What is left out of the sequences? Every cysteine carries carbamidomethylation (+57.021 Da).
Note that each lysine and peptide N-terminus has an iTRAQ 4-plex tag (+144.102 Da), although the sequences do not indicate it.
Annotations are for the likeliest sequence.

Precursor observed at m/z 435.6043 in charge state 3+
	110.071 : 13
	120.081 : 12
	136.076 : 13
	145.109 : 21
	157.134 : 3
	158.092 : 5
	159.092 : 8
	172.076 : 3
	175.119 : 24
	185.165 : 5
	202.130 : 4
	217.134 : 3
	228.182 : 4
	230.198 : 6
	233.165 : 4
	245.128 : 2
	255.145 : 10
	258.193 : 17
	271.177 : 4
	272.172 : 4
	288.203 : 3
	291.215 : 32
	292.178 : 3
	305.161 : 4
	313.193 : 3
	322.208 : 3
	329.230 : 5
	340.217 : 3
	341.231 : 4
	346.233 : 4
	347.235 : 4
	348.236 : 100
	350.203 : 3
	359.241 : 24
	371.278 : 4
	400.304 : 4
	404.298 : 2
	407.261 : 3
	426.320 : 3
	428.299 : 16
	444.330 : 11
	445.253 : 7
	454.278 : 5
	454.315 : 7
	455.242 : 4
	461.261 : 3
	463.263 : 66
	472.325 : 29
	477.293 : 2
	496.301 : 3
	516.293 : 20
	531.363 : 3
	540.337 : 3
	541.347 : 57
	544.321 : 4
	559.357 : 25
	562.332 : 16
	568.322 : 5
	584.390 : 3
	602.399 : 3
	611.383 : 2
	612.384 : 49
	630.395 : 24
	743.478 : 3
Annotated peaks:
- whole tag, 145.109
- a1+, 230.198
- b1+, 258.193
- y1+, 291.215
- b2-H2O+, 341.231
- y2+, 348.236
- b2+, 359.241
- a3+, 444.330
- y3-H2O+, 445.253
- b3-H2O+, 454.315
- y3+, 463.263
- b3+, 472.325
- a4+, 531.363
- b4-H2O+, 541.347
- y4-H2O+, 544.321
- b4+, 559.357
- y4+, 562.332
- a5+, 602.399
- b5-H2O+, 612.384
- b5+, 630.395
- b6+, 743.478
Best hit: LTLSALVDGK
Conf.: 99%
Modifications: only the fixed ones
Bond coverage: 9 of 9
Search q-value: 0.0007
Protein's organism: Mus musculus

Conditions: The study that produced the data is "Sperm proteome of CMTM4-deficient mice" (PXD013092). The material is from Mus musculus. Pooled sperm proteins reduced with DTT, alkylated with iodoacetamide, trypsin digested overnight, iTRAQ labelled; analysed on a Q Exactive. Recorded for this sample: material: sperm; itraq mix: Cmtm4 knockout and wild type. Digest: trypsin. Spectra from Q Exactive.